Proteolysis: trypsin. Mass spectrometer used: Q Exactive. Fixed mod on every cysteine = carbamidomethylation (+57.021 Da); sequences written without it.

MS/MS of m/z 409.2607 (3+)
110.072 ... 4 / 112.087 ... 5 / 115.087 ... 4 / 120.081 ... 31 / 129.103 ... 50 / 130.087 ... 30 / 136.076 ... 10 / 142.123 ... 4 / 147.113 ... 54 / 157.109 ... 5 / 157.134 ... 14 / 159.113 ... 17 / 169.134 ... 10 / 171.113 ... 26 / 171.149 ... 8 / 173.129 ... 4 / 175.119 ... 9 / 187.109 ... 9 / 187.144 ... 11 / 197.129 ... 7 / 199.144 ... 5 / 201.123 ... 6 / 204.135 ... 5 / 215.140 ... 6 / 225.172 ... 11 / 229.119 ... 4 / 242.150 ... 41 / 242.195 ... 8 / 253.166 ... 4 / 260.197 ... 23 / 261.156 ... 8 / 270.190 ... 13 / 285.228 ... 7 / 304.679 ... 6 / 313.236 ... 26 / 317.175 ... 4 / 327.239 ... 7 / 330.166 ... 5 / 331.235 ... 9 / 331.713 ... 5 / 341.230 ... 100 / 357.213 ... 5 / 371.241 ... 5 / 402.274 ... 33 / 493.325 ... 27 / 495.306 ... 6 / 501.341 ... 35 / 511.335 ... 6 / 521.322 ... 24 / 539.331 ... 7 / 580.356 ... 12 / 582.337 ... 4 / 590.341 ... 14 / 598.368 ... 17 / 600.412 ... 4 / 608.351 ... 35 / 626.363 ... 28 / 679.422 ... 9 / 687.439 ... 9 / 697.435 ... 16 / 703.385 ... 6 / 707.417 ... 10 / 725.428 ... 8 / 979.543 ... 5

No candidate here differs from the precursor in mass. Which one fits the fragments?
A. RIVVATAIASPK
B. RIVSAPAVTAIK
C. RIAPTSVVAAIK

C.

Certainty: 99%
Ions assigned:
| m/z | ion |
|---|---|
| 112.09 | Imm-R-NH3 |
| 129.10 | y1-H2O |
| 130.09 | y1-NH3 |
| 147.11 | y1 |
| 159.11 | internal SV-CO |
| 171.11 | internal VA |
| 171.15 | internal VV-CO |
| 187.11 | internal SV |
| 199.14 | internal VV |
| 242.15 | internal VAA |
| 242.20 | a2 |
| 253.17 | b2-NH3 |
| 260.20 | y2 |
| 270.19 | b2 |
| 304.68 | b6-H2O++ |
| 313.24 | a3 |
| 331.24 | y3 |
| 341.23 | b3 |
| 357.21 | internal SVVA |
| 402.27 | y4 |
| 501.34 | y5 |
| 511.34 | a5 |
| 521.32 | b5-H2O |
| 539.33 | b5 |
| 598.37 | a6 |
| 600.41 | y6 |
| 608.35 | b6-H2O |
| 626.36 | b6 |
| 687.44 | y7 |
| 697.44 | a7 |
| 707.42 | b7-H2O |
| 725.43 | b7 |